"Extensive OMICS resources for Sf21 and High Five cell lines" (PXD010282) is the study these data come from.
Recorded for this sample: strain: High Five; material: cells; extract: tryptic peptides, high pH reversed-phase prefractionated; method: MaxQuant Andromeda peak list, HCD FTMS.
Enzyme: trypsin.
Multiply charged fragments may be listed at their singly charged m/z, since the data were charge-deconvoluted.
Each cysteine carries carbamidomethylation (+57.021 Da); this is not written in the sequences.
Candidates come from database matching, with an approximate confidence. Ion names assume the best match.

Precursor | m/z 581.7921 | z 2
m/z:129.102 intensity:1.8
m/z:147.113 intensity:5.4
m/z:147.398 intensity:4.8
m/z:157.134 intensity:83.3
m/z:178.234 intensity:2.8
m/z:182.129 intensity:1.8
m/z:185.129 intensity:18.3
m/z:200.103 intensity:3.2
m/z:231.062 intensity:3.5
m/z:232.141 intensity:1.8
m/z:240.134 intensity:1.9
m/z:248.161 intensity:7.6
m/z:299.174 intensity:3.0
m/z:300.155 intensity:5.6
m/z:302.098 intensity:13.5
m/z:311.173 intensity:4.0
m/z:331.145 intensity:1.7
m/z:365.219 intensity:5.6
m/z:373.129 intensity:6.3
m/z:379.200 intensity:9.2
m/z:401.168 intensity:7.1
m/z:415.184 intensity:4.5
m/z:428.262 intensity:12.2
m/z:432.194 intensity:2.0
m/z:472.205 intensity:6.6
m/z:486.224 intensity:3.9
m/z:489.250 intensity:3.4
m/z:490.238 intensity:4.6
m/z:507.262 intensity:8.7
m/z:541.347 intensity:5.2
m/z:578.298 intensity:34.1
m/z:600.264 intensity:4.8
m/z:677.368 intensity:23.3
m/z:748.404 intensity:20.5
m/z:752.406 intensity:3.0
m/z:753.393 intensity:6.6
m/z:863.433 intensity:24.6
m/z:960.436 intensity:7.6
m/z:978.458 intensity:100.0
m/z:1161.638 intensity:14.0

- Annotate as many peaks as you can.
  147.11 is y1, 248.16 is y2, 379.20 is y3, 507.26 is y4, 578.30 is y5, 677.37 is y6, 748.40 is y7, 863.43 is y8, 978.46 is y9, 185.13 is b2, 300.16 is b3, 415.18 is b4, 486.22 is b5, 129.10 is y1-H2O, 489.25 is y4-H2O, 490.24 is y4-NH3, 960.44 is y9-H2O, 157.13 is a2, 200.10 is internal-AQ, 231.06 is internal-DD, 299.17 is internal-VAQ, 302.10 is internal-DDA, 331.15 is internal-AQM, 401.17 is internal-DDAV, 432.19 is internal-AQMT

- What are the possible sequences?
  #1 AIDDAVAQMTK (99%)

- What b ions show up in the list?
  b2, b3, b4 and b5.

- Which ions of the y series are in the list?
  y1, y2, y3, y4, y5, y6, y7, y8 and y9.

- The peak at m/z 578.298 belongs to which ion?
  m/z 578.298, ion y5, the last 5 residues (AQMTK), charge 1+.

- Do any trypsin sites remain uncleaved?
  Missed sites: 0.